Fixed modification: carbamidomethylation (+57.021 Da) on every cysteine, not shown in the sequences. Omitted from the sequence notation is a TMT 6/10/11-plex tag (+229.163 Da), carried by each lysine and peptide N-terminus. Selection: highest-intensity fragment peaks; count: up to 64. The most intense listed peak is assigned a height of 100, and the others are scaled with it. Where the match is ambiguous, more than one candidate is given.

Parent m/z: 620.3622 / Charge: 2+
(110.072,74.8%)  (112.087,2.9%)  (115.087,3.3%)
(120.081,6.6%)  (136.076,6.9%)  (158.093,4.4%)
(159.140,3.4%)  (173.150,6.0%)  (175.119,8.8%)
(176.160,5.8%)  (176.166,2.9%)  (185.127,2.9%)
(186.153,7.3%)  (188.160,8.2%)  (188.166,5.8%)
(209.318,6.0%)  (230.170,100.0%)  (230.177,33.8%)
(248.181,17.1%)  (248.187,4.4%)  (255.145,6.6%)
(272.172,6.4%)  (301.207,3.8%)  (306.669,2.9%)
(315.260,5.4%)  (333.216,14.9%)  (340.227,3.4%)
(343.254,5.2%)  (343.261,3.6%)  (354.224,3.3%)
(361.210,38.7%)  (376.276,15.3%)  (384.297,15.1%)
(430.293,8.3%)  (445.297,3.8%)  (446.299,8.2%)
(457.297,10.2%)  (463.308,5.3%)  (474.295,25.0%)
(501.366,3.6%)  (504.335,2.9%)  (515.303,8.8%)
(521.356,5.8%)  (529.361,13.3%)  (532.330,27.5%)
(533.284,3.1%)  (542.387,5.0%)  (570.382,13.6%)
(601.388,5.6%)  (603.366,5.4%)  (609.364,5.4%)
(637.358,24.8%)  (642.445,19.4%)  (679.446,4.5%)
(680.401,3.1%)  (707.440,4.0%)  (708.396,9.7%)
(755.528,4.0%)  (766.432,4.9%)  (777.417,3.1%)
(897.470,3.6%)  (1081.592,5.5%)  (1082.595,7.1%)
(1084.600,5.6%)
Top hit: LNLHFNPR (high)
Modifications: only the fixed ones; Chemical formula: C54[13C]4H91N16[15N]O13; Share of listed intensity explained: 39%; Cleavages seen: 6 of 7; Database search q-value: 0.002; Protein's organism: Homo sapiens; Residues whose order the peaks leave open: F5-N6
Assignments: [(110.072, "H immonium"), (112.087, "R-NH3 immonium"), (120.081, "F immonium"), (158.093, "y1-NH3"), (175.119, "y1"), (230.170, "tag ion"), (255.145, "y2-NH3"), (272.172, "y2"), (315.260, "a1"), (343.254, "b1"), (354.224, "b4++"), (457.297, "b2"), (533.284, "y4"), (542.387, "a3"), (570.382, "b3"), (679.446, "a4"), (707.440, "b4"), (897.470, "y7")]

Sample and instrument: Origin (species): Homo sapiens. Conditions of this sample: run type: fraction series; material: cells; fraction: 8. Proteolysis was carried out with trypsin. The measurements used Q Exactive HF as the mass spectrometer and HCD for fragmentation.